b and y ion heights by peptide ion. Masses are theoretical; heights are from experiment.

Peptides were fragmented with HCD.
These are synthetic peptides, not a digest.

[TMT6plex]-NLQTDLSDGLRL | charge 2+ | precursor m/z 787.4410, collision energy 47
1286.6790(11) = b10
1230.6688(11) = y11
1173.5948(34) = b9
1117.5848(46) = y10
1116.5735(46) = b8
989.5262(11) = y9
914.5145(34) = b6
888.4785(11) = y8
801.4304(425) = b5
686.4034(69) = b4
660.3675(264) = y6
585.3558(264) = b3
573.3355(23) = y5
458.3085(953) = y4
457.2972(379) = b2
401.2871(23) = y3
344.2131(999) = b1
288.2030(103) = y2
132.1019(23) = y1

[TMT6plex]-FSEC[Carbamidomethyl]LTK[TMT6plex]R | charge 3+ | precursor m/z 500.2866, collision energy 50
1122.6139(30) = y7
1035.5818(10) = y6
967.4756(40) = b6
906.5392(20) = y5
866.4280(40) = b5
753.3439(250) = b4
746.5086(20) = y4
633.4245(30) = y3
593.3132(739) = b3
561.8105(30) = y7 2+
532.3768(20) = y2
518.2946(10) = y6 2+
464.2707(719) = b2
453.7733(20) = y5 2+
377.2386(659) = b1
373.7579(20) = y4 2+
317.2159(20) = y3 2+
266.6920(30) = y2 2+
175.1190(999) = y1

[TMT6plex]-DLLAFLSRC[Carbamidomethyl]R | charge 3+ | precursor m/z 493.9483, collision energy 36
1022.5564(10) = y8
989.5869(10) = b7
909.4724(40) = y7
838.4352(40) = y6
789.4708(360) = b5
691.3668(70) = y5
653.3630(100) = b9 2+
642.4024(999) = b4
578.2827(100) = y4
573.3477(100) = b8 2+
571.3653(679) = b3
568.3239(549) = y9 2+
511.7818(100) = y8 2+
491.2507(20) = y3
458.2812(649) = b2
455.2398(90) = y7 2+
419.7213(80) = y6 2+
346.1870(90) = y5 2+
345.1971(300) = b1
335.1496(130) = y2
289.6450(60) = y4 2+
246.1290(30) = y3 2+
175.1190(240) = y1

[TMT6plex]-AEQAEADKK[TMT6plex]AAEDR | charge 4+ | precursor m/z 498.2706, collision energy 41
758.3882(160) = b5
716.8833(140) = y11 2+
681.3647(240) = y10 2+
629.3456(559) = b4
616.8434(549) = y9 2+
581.3249(460) = y8 2+
561.2627(340) = y5
558.3085(999) = b3
523.8114(589) = y7 2+
490.2256(250) = y4
459.7639(470) = y6 2+
430.2499(959) = b2
419.1885(100) = y3
301.2073(310) = b1
290.1459(350) = y2
175.1190(759) = y1

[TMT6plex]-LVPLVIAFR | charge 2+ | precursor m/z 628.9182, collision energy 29
1082.7175(120) = b8
935.6491(190) = b7
914.5822(380) = y8
864.6120(130) = b6
815.5138(999) = y7
751.5280(290) = b5
652.4595(110) = b4
506.3085(20) = y4
442.3227(769) = b2
393.2245(30) = y3
343.2543(450) = b1
175.1190(250) = y1

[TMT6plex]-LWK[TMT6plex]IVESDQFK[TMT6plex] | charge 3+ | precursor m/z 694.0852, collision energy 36
1429.8456(92) = b8
1227.7865(77) = b6
1194.6567(230) = y8
1098.7440(61) = b5
1081.5728(415) = y7
999.6755(77) = b4
982.5043(599) = y6
886.5915(61) = b3
869.5006(538) = y10 2+
853.4617(692) = y5
852.9899(138) = b10 2+
779.4557(338) = b9 2+
776.4610(261) = y9 2+
766.4297(215) = y4
715.4264(999) = b8 2+
657.9129(154) = b7 2+
651.4027(768) = y3
614.3969(645) = b6 2+
549.8756(738) = b5 2+
529.3336(154) = b2
523.3442(400) = y2
500.3414(815) = b4 2+
443.7994(599) = b3 2+
376.2757(738) = y1
343.2543(522) = b1

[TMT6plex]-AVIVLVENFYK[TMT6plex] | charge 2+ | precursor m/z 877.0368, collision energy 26
1452.8663(240) = y10
1377.7980(220) = b10
1353.7980(509) = y9
1240.7139(589) = y8
1214.7346(220) = b9
1141.6455(679) = y7
1067.6663(180) = b8
1028.5614(679) = y6
953.6233(400) = b7
929.4930(809) = y5
824.5807(649) = b6
800.4504(509) = y4
725.5123(789) = b5
686.4075(190) = y3
612.4282(999) = b4
539.3391(350) = y2
513.3598(729) = b3
400.2757(649) = b2
376.2757(470) = y1
301.2073(390) = b1

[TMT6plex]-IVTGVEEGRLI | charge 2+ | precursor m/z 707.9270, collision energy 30
1072.5997(480) = y10
973.5313(290) = y9
957.5454(340) = b7
872.4836(180) = y8
828.5028(440) = b6
815.4622(50) = y7
716.3937(90) = y6
642.3797(330) = b10 2+
600.3918(140) = b4
587.3511(380) = y5
585.8376(919) = b9 2+
543.3704(240) = b3
458.3085(669) = y4
442.3227(539) = b2
343.2543(999) = b1
245.1860(120) = y2

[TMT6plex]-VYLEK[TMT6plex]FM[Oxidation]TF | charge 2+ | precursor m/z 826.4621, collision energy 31
1323.6857(270) = y8
1238.7549(40) = b6
1160.6223(100) = y7
1091.6865(40) = b5
1047.5382(100) = y6
918.4957(130) = y5
743.9226(240) = b8 2+
734.4286(440) = b4
693.3988(410) = b7 2+
619.8811(659) = b6 2+
605.3860(360) = b3
546.3469(509) = b5 2+
492.3019(470) = b2
414.1693(20) = y3
329.2386(999) = b1
267.1339(40) = y2

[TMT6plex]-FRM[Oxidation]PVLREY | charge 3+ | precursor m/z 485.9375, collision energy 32
923.4655(35) = y7
777.4279(280) = b4
776.4301(999) = y6
680.3751(70) = b3
679.3774(228) = y5
580.3090(648) = y4
533.3397(175) = b2
495.2938(53) = b6 2+
467.2249(105) = y3
438.7518(70) = b5 2+
389.2176(35) = b4 2+
388.7187(140) = y6 2+
377.2386(140) = b1
340.6912(88) = b3 2+
267.1735(561) = b2 2+
182.0812(175) = y1

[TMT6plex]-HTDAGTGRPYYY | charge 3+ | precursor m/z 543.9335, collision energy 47
1047.4894(50) = y9
976.4523(100) = y8
919.4308(60) = y7
869.4315(50) = b7
818.3832(130) = y6
812.4100(30) = b6
761.3617(20) = y5
711.3623(130) = b5
654.3409(110) = b4
605.2606(50) = y4
583.3038(639) = b3
561.7963(40) = b9 2+
513.2699(70) = b8 2+
468.2768(150) = b2
367.2291(999) = b1
356.1848(70) = b5 2+
345.1445(150) = y2
327.6741(70) = b4 2+
292.1555(519) = b3 2+
234.6420(140) = b2 2+
184.1182(529) = b1 2+
182.0812(230) = y1

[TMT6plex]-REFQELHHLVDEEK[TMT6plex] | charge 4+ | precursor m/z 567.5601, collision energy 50
1169.6265(70) = b7
1032.5675(320) = b6
919.4835(759) = b5
848.4563(100) = y5
790.4409(140) = b4
749.3879(170) = y4
662.3823(130) = b3
634.3609(190) = y3
585.3169(60) = b7 2+
516.7874(280) = b6 2+
515.3139(60) = b2
505.3183(170) = y2
460.2454(859) = b5 2+
450.2523(70) = y9 3+
395.7241(220) = b4 2+
376.2757(999) = y1
258.1606(50) = b2 2+
253.1628(40) = y2 2+
193.6393(60) = b1 2+

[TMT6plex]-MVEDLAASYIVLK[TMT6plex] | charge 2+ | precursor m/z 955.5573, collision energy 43
1322.6864(20) = b10
1209.6023(30) = b9
1093.6819(20) = y8
1046.5389(120) = b8
1022.6448(30) = y7
959.5070(170) = b7
951.6076(30) = y6
888.4698(310) = b6
864.5756(40) = y5
817.4327(320) = b5
704.3486(999) = b4
701.5123(80) = y4
589.3217(200) = b3
588.4282(210) = y3
489.3598(350) = y2
460.2791(270) = b2
376.2757(509) = y1
361.2107(699) = b1